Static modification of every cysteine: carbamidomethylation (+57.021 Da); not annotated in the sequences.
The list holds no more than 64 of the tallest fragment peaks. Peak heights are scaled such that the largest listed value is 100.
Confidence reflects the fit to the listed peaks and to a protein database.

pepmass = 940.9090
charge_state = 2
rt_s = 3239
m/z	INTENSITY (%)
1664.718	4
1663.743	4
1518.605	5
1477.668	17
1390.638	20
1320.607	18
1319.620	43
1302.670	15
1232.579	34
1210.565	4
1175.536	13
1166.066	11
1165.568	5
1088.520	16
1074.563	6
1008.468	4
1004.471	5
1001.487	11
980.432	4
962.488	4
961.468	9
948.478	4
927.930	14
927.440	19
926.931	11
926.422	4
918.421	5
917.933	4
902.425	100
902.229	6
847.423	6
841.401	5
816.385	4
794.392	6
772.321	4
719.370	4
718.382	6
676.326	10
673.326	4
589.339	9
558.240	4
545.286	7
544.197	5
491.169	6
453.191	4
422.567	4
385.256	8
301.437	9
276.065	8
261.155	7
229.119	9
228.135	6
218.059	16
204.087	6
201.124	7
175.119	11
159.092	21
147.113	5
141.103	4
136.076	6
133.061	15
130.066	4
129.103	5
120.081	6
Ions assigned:
- 175.12: y1
- 385.26: y3
- 545.29: y4
- 676.33: y5
- 902.43: y7
- 1001.49: y8
- 1088.52: y9
- 1175.54: y10
- 1232.58: y11
- 1319.62: y12
- 1390.64: y13
- 1477.67: y14
- 1663.74: y15
- 218.06: b2
- 491.17: b4
- 544.20: b5-18
- 159.09: W immonium
Candidates, best first:
  GCWSASGSSVPEMCPIR (firm, 99%)
Precursor mass error: +1.0 ppm
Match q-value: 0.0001
Protein: Fibrillin-1 (fbn1, A0AC58HW06)
Organism: Danio rerio
Measured neutral mass: 1879.803 Da
Stretches of unproven order: G1-C2, P11-E12, P15-I16

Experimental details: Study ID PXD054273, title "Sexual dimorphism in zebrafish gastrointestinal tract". The origin of the sample is Danio rerio. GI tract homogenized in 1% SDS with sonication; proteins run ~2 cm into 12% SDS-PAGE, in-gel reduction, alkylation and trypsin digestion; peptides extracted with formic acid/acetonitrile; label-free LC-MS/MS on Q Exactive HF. Experimental condition: material: gastrointestinal tract. Cleavage enzyme: trypsin. Instrument and fragmentation method: Q Exactive HF, HCD.